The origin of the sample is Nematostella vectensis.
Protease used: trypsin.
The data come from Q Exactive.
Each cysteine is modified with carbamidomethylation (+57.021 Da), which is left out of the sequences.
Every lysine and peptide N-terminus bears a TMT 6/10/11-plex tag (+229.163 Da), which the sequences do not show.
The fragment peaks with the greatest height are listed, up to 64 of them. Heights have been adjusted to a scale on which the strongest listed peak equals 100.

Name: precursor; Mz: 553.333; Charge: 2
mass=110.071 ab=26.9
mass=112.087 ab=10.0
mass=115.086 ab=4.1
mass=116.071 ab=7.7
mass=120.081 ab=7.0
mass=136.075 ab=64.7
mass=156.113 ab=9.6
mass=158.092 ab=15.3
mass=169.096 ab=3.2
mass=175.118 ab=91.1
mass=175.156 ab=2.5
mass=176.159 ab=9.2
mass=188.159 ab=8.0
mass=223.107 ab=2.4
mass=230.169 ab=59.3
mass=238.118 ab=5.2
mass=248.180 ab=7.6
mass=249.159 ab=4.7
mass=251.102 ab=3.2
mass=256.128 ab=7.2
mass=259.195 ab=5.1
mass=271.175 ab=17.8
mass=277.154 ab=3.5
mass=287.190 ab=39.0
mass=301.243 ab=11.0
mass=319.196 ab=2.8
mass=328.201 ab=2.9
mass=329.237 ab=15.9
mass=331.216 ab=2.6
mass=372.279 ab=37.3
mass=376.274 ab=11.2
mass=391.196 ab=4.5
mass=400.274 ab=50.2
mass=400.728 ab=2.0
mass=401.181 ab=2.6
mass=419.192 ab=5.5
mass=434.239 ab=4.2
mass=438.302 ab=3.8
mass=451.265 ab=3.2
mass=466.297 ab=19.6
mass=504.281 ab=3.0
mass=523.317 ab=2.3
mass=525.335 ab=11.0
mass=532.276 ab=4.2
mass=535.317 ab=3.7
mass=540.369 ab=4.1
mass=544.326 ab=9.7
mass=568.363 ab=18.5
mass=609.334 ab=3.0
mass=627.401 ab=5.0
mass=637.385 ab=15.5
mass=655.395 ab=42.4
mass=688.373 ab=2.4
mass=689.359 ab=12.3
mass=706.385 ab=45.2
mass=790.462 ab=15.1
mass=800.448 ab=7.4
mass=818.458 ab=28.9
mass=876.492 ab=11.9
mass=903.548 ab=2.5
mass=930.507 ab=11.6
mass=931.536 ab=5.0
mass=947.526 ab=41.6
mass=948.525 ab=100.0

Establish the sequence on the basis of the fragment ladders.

In neutral form, the 2+ precursor at m/z 553.333 has a mass of 1104.651 Da.

Here is the y series, read from the C-terminus and starting from water plus a proton (19.018):
y1 175.118: +156.100 = R
y3 451.265: +276.147 = a gap that fits L/I + Y (order open)
y5 609.334: +158.069 = a gap that fits A + S, or G + T (order open)
y6 706.385: +97.051 = P
Last y -> MH+ (whole peptide): 399.27 = a gap that fits A + V, or G + L/I, after taking off the terminal +229.16 (order open)

Reading the b ions from the N-terminus, with a proton (1.007) as the start:
b1 287.190: +286.183 = G with the terminal +229.16
b2 400.274: +113.084 = L/I
b4 568.363: +168.089 = a gap that fits A + P (order open)
b5 655.395: +87.032 = S
b6 818.458: +163.063 = Y
b7 931.536: +113.078 = L/I
From the last b ion up to MH+ less water: 156.11 = R

Between the cleavages of b 568.363 and y 609.334, by the precursor mass: 71.03 = A

The sequence assigned to this spectrum is GIPASYLR, and its computed mass is 1104.649 Da. These steps cannot tell L from I.

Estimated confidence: 0.99
Assignments:
- 112.087: R-NH3 immonium
- 136.075: Y immonium
- 158.092: y1-NH3
- 169.096: int(PA)
- 175.118: y1
- 223.107: int(SY-CO)
- 230.169: cleaved tag
- 238.118: int(PAS-H2O)
- 249.159: int(YL-CO)
- 251.102: int(SY)
- 256.128: int(PAS)
- 259.195: a1
- 271.175: y2-NH3
- 277.154: int(YL)
- 287.190: b1
- 372.279: a2
- 400.274: b2
- 419.192: int(PASY)
- 434.239: y3-NH3
- 451.265: y3
- 532.276: int(PASYL)
- 540.369: a4
- 544.326: p-H2O++
- 568.363: b4
- 609.334: y5
- 627.401: a5
- 637.385: b5-H2O
- 655.395: b5
- 688.373: y6-H2O
- 689.359: y6-NH3
- 706.385: y6
- 790.462: a6
- 800.448: b6-H2O
- 818.458: b6
- 903.548: a7
- 931.536: b7